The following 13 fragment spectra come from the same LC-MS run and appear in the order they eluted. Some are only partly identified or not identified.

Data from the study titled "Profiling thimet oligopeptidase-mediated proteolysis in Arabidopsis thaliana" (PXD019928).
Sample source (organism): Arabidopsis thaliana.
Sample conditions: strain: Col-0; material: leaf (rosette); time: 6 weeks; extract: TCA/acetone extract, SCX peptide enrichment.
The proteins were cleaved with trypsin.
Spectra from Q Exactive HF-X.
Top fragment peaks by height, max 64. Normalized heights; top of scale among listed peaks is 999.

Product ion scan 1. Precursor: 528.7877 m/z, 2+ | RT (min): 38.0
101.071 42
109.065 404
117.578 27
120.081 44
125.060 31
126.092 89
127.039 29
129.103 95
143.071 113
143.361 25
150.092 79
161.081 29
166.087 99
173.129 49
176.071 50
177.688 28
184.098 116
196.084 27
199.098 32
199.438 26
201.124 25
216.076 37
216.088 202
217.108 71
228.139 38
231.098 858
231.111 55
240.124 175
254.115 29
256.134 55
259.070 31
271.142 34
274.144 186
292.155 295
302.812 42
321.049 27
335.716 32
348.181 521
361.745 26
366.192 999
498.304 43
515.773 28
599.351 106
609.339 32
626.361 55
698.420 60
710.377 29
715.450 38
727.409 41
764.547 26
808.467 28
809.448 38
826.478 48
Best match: VTVKGNVQPD (0.55)
Fragment assignments: 101.071 (Imm-Q) | 173.129 (a2) | 201.124 (b2) | 231.098 (y2) | 271.142 (internal-GNV) | 599.351 (b6) | 698.420 (b7) | 808.467 (b8-H2O) | 809.448 (b8-NH3) | 826.478 (b8)

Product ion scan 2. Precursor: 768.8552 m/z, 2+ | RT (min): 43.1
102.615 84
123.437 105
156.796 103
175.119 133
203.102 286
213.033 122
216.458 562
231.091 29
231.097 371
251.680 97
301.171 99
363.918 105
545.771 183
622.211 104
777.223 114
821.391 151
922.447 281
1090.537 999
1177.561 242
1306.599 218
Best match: TEESPATTTEVTDR (0.90)
Modified residues: none
Theoretical neutral mass: 1535.6951 Da
Explained intensity: 65%
Peptide ends: one end was not made by the enzyme
Residues whose order the peaks leave open: T1-E2, P5-A6, T8-D13
Fragment assignments: 175.119 (y1) | 203.102 (a2) | 231.097 (b2) | 545.771 (y10^2) | 821.391 (y7) | 922.447 (y8) | 1090.537 (y10) | 1177.561 (y11) | 1306.599 (y12)

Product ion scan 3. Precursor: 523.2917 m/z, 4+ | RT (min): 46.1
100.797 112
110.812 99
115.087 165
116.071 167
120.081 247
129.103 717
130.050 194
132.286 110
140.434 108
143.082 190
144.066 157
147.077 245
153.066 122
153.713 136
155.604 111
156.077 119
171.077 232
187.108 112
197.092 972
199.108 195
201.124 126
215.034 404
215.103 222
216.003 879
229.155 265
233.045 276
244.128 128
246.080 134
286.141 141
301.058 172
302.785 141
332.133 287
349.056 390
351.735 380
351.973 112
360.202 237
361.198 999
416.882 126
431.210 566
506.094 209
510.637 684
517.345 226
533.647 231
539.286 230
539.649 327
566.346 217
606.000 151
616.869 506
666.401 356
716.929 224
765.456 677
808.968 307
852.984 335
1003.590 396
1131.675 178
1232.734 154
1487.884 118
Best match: EISGTVN[Deamidated]GVKITFIDTPGLK (0.25)
Fragment assignments: 120.081 (Imm-F) | 129.103 (y1-H2O) | 616.869 (y11^2) | 666.401 (y12^2) | 1232.734 (y11)

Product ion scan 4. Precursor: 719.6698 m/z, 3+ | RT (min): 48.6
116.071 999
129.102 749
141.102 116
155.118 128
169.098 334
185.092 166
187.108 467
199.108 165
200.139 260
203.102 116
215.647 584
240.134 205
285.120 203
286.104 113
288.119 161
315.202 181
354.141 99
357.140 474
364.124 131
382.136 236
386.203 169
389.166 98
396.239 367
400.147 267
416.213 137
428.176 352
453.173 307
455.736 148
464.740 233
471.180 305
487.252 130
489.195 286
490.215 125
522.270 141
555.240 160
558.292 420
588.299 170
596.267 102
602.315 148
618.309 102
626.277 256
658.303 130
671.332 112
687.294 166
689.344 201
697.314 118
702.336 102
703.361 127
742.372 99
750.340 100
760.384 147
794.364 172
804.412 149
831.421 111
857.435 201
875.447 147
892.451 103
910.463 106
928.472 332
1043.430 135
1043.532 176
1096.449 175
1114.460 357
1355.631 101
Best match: GGSTDAPTPSGDAPAATTTDAKAP (0.90)
Modified residues: none
Theoretical neutral mass: 2155.9869 Da
Explained intensity: 53%
Peptide ends: one end was not made by the enzyme
Residues whose order the peaks leave open: G1-A6, P7-T8, P9-D12, P14-A15, T19-A21
Fragment assignments: 116.071 (y1) | 169.098 (y2-H2O) | 187.108 (y2) | 240.134 (internal-APA) | 285.120 (b4-H2O) | 288.119 (internal-TDA) | 315.202 (y3) | 357.140 (internal-PSGD) | 386.203 (internal-DAKA) | 389.166 (internal-TTDA) | 400.147 (b5-H2O) | 416.213 (internal-TDAK) | 428.176 (internal-PSGDA) | 464.740 (y10-H2O^2) | 471.180 (b6-H2O) | 489.195 (b6) | 522.270 (y11^2) | 555.240 (internal-PTPSGD) | 602.315 (y6) | 687.294 (b8) | 703.361 (y7) | 804.412 (y8) | 857.435 (y9-H2O) | 875.447 (y9) | 928.472 (y10-H2O) | 1043.430 (b12) | 1043.532 (y11) | 1096.449 (b13-H2O) | 1114.460 (b13) | 1355.631 (y15-H2O)

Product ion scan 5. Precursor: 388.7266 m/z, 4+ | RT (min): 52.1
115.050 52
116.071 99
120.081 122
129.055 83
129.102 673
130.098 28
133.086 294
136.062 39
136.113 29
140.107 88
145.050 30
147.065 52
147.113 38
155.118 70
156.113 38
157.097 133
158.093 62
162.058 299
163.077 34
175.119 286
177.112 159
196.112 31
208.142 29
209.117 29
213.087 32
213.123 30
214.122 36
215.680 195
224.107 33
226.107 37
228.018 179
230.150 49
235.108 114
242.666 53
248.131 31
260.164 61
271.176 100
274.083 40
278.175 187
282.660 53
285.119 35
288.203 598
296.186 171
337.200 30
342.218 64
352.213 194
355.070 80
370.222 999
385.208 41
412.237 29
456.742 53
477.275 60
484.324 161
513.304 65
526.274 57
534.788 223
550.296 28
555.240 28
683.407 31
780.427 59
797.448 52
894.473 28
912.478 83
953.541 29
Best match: GVTKKPDLNDPVLR (0.80)
Fragment assignments: 129.102 (a2) | 157.097 (b2) | 158.093 (y1-NH3) | 175.119 (y1) | 230.150 (a3) | 242.666 (y4^2) | 271.176 (y2-NH3) | 288.203 (y2) | 477.275 (b9^2) | 484.324 (y4) | 526.274 (b10-NH3^2) | 534.788 (b10^2) | 555.240 (internal-PDLND) | 953.541 (b9)

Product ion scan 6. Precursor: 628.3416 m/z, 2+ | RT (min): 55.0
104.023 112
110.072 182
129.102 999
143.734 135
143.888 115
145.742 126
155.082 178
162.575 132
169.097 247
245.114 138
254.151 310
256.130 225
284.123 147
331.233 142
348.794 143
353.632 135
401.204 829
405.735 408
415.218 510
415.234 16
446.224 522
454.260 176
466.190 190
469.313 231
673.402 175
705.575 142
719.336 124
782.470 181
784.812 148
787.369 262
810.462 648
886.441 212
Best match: AGIKVFGHPASTA (0.80)
Fragment assignments: 110.072 (Imm-H) | 256.130 (internal-PAS) | 405.735 (b8^2) | 446.224 (y5) | 454.260 (b9^2) | 469.313 (b5) | 673.402 (b7) | 782.470 (a8) | 787.369 (y8) | 810.462 (b8) | 886.441 (y9)

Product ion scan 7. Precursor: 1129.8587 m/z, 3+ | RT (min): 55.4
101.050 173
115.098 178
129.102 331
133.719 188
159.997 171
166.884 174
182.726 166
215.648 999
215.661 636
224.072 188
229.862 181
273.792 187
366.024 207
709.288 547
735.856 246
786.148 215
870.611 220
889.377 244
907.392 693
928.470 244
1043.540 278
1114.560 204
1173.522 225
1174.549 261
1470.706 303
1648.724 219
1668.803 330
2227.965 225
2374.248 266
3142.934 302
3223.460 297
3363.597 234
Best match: GAEGHQEPTPGLGGGSTDAPTPSGDAPAATTTDAKAP (0.60)
Fragment assignments: 709.288 (b7) | 735.856 (y16^2) | 889.377 (b9-H2O) | 907.392 (b9) | 928.470 (y10-H2O) | 1043.540 (y11) | 1114.560 (y12) | 1174.549 (b12) | 1470.706 (y16) | 1648.724 (b18) | 1668.803 (y18)

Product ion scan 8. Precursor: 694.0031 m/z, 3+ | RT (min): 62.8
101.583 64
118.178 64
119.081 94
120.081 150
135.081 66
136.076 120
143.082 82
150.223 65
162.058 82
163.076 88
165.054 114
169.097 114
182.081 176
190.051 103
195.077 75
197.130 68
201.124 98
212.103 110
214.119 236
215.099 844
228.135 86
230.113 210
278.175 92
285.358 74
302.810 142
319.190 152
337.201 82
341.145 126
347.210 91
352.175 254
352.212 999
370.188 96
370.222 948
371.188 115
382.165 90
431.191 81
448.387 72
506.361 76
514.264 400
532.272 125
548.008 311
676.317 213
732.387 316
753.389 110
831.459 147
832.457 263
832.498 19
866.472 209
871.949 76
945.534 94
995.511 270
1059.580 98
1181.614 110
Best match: TQSNPNEQSVELNRTSLY (0.90)
Modified residues: none
Theoretical neutral mass: 2078.9869 Da
Explained intensity: 15%
Peptide ends: one end was not made by the enzyme
Residues whose order the peaks leave open: T1-Q2, S3-N4, P5-Q8, S9-V10, N13-L17
Fragment assignments: 136.076 (Imm-Y) | 182.081 (y1) | 212.103 (b2-H2O) | 230.113 (b2) | 431.191 (b4) | 753.389 (y6) | 866.472 (y7) | 995.511 (y8) | 1181.614 (y10)

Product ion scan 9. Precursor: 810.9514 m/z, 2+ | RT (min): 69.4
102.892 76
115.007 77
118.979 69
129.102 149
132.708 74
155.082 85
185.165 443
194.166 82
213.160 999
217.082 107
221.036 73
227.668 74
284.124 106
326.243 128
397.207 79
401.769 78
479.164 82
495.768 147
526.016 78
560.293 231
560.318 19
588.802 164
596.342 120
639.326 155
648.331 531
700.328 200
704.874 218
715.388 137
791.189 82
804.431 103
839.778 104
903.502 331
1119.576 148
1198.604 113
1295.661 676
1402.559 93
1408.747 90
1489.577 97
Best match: LVLPGELAKHAVSEGT (0.85)
Modified residues: none
Theoretical neutral mass: 1619.8883 Da
Explained intensity: 61%
Peptide ends: one end was not made by the enzyme
Residues whose order the peaks leave open: L1-V2, G5-K9, H10-T16
Fragment assignments: 155.082 (internal-PG) | 185.165 (a2) | 213.160 (b2) | 217.082 (internal-SE) | 284.124 (internal-PGE) | 326.243 (b3) | 397.207 (internal-LPGE) | 596.342 (internal-PGELAK) | 639.326 (y13-H2O^2) | 648.331 (y13^2) | 700.328 (y7) | 704.874 (y14^2) | 1198.604 (y12) | 1295.661 (y13) | 1408.747 (y14)

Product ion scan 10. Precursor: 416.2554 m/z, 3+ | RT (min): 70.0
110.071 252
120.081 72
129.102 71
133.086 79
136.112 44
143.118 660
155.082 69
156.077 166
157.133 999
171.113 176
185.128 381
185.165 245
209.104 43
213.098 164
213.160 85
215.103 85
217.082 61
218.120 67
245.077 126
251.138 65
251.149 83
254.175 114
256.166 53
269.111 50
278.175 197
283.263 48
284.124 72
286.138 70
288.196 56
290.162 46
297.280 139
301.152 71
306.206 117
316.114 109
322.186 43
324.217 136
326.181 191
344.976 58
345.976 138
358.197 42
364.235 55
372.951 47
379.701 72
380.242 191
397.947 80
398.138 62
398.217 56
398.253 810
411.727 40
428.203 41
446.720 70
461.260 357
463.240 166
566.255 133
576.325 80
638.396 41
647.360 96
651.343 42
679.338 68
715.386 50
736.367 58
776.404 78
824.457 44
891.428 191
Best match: LVLPGELAKHAV (0.80)
Fragment assignments: 110.071 (Imm-H) | 171.113 (y2-H2O) | 185.165 (a2) | 213.160 (b2) | 326.181 (y3) | 461.260 (y9^2) | 638.396 (y6) | 824.457 (y8)

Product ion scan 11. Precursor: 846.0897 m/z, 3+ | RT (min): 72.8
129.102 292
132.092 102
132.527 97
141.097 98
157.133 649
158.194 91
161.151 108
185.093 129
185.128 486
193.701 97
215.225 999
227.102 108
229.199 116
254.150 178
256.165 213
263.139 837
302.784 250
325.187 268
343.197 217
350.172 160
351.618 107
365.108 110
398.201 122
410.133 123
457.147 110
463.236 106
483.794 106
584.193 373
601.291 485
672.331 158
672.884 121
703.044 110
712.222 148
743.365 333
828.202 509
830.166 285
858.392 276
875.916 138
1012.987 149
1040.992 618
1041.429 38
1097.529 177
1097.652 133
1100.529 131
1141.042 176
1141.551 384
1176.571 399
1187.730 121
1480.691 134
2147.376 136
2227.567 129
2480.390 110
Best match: GQRQMLDLESLAFDQ[Deamidated]GGLLMANK (0.25); alternatively GQRQMLDLESLAFDQGGLLMAN[Deamidated]K (0.05); alternatively GQ[Deamidated]RQMLDLESLAFDQGGLLMANK (0.05); alternatively GQRQ[Deamidated]MLDLESLAFDQGGLLMANK (0.05)
Fragment assignments, taking the likeliest candidate: 129.102 (y1-H2O) | 463.236 (y4) | 601.291 (b5) | 858.392 (b15-H2O^2) | 1141.551 (b10-NH3) | 1176.571 (y11-H2O)

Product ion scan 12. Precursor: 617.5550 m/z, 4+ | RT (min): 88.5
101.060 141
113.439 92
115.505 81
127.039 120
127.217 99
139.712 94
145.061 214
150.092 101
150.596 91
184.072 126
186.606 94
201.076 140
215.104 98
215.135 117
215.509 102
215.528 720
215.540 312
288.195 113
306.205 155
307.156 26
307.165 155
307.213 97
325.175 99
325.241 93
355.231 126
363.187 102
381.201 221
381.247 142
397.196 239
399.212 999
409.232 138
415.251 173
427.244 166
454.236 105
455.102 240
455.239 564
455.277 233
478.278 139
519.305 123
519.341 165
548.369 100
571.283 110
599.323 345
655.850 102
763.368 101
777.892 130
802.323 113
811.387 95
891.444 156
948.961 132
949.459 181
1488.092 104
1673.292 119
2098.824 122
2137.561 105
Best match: GDGNILDDLNEATKKASDFVTDK via the M+1 peak (0.60)
Fragment assignments: 145.061 (a2) | 363.187 (y3) | 655.850 (y12^2) | 811.387 (y7) | 891.444 (y16^2) | 948.961 (y17^2) | 949.459 (y17^2 M+1)

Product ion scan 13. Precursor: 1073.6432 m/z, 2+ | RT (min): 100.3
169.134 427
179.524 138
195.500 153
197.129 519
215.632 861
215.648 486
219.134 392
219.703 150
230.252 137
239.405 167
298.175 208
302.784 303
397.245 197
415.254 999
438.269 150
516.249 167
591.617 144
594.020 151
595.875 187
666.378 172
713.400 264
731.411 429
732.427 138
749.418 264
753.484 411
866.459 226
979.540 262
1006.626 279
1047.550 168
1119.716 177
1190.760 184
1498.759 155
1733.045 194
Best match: LLEGKVLPGVIALDEAIPVTV (0.90)
Modified residues: none
Theoretical neutral mass: 2145.2661 Da
Explained intensity: 34%
Peptide ends: one end was not made by the enzyme
Residues whose order the peaks leave open: L1-L7, P8-V10, L13-I17, P18-V19, T20-V21
Fragment assignments: 219.134 (y2) | 298.175 (internal-PVT) | 397.245 (y4-H2O) | 415.254 (y4) | 438.269 (internal-PGVIA) | 595.875 (b12^2) | 753.484 (b7) | 1006.626 (b10) | 1119.716 (b11) | 1190.760 (b12)